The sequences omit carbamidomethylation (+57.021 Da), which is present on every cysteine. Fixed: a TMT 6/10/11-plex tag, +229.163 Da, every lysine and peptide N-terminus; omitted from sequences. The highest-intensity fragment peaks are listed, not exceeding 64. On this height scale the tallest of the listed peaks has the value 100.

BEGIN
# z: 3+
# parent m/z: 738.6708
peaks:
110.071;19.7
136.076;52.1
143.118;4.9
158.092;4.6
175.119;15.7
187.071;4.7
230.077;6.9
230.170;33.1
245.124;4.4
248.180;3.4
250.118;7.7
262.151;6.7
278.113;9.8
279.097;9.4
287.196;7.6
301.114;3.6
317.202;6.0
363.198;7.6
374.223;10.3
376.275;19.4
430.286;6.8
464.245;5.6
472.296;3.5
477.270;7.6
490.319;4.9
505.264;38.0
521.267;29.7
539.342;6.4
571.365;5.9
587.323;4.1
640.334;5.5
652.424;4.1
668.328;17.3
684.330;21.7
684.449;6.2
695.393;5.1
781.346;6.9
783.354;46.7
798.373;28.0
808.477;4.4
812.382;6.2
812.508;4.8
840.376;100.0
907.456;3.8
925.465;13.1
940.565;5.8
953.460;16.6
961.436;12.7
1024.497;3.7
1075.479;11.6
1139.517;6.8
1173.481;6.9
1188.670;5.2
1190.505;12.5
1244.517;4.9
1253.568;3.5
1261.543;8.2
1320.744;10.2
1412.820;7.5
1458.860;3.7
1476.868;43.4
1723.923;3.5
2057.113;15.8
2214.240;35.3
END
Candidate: GSMYDGLADNYNYGTTSR [99%]
Modified residues: only the fixed ones
Formula: C91[13C]4H141N24[15N]O34S
Monoisotopic mass: 2212.9898 Da
Explained intensity: 70%
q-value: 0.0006
Source protein: Plakophilin-1 (PKP1, Q13835)
Position in protein: 68-85
Measured neutral mass: 2212.991 Da
Annotation:
ion	m/z
y1	175.12
y2	262.15
y3	363.20
y4	464.25
y5	521.27
y6	684.33
y7	798.37
y8	961.44
y9	1075.48
y10	1190.51
y11	1261.54
b2	374.22
b3	505.26
b4	668.33
b5	783.35
b6	840.38
b7	953.46
b8	1024.50
b9	1139.52
b10	1253.57
y1-17	158.09
y2-17	245.12
y7-17	781.35
y10-17	1173.48
y11-17	1244.52
a3	477.27
a4	640.33
a6	812.38
a7	925.47
internal-AD	187.07
internal-DN	230.08
internal-NY-28	250.12
internal-NY	278.11
internal-YD	279.10
internal-ADN	301.11
immonium Y	136.08
whole tag	230.17

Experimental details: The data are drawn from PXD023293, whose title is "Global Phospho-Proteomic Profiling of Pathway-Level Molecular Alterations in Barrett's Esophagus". Taxonomy: Homo sapiens. The sample: material: esophageal biopsy; multiplexed: Barrett's esophagus, paired adjacent normal and non-Barrett's control biopsies. Proteolysis was carried out with trypsin. Which instrument? Q Exactive HF-X. Peaks come from MaxQuant's processed lists, in which most multiply charged fragments are given as 1+.